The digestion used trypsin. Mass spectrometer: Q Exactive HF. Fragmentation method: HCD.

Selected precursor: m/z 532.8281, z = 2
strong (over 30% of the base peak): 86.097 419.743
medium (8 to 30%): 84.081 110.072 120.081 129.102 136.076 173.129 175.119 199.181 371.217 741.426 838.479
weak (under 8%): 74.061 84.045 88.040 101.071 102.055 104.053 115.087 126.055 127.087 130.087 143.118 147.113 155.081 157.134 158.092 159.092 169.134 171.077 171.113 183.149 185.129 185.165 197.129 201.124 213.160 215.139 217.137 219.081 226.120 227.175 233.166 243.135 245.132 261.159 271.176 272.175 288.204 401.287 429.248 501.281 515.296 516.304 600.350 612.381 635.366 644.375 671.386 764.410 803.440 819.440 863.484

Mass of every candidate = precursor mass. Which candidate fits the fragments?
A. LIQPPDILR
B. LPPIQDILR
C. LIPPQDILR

C, namely LIPPQDILR. How many b and y ions match? 7 for A, 5 for B and 9 for C.

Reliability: secure
Assigned peaks:
| m/z | ion |
|---|---|
| 84.045 | Q-NH3 immonium |
| 86.097 | L/I immonium |
| 88.040 | D immonium |
| 101.071 | Q immonium |
| 158.092 | y1-NH3 |
| 175.119 | y1 |
| 199.181 | a2 |
| 226.120 | int(PQ) |
| 227.175 | b2 |
| 271.176 | y2-NH3 |
| 288.204 | y2 |
| 371.217 | y6^2+ |
| 401.287 | y3 |
| 419.743 | y7^2+ |
| 644.375 | y5 |
| 741.426 | y6 |
| 838.479 | y7 |